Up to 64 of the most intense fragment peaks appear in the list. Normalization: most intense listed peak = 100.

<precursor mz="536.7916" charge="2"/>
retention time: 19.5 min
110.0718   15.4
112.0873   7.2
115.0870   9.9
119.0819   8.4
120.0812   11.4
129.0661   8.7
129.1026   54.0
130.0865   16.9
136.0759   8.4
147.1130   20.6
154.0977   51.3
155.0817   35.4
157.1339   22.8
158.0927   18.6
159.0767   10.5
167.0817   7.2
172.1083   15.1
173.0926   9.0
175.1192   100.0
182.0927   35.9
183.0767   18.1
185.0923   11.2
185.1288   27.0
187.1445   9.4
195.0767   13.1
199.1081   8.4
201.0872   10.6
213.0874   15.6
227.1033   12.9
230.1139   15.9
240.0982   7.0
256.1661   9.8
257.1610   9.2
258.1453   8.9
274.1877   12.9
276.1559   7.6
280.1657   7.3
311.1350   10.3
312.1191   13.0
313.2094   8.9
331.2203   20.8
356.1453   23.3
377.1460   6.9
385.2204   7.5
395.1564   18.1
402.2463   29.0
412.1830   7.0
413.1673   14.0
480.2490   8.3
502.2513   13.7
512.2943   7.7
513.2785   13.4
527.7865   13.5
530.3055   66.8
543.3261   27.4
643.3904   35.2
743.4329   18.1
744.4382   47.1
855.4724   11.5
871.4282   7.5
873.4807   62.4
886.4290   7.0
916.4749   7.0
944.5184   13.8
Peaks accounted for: y1 (175.12), y4 (530.31), y7 (873.48), y6 (744.44), b2-H2O (182.09), y5 (643.39), y3 (402.25), y1-NH3 (158.09), b2-NH3 (183.08), a2 (172.11), b4-NH3 (413.17), y8 (944.52), precursor-H2O^2+ (527.79), y4-NH3 (513.28), b3-NH3 (312.12), y2 (274.19), y7-H2O (855.47), int. AE (201.09), b3-H2O (311.14), y2-NH3 (257.16), int. AE-CO (173.09), y4-H2O (512.29), y3-NH3 (385.22), imm(R-NH3) (112.09), b4-H2O (412.18)
First choice: QAETLQQVR (99%)
Modified residues: none
Molecular formula: C44H77N15O16
Precursor mass error: +1.3 ppm
Bonds covered: 8 of 8
Source protein: Rab GTPase-binding effector protein 2 (Rabep2, Q91WG2)
Protein positions: 529-537
Organism: Mus musculus

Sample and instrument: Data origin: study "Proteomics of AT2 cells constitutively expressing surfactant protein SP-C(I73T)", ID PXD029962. The biological source of the sample is Mus musculus. AT2 cells isolated, proteins extracted by MPLEx, reduced, alkylated, trypsin digested, C18 desalted; nanoLC (70 cm C18) on Q Exactive HF-X, data-dependent HCD, label-free. The sample: strain: C57BL/6J; material: isolated lung alveolar type 2 cells; genotype: wild type (WT/CreERT). Peptides were generated by digestion with trypsin. Fragmentation: HCD.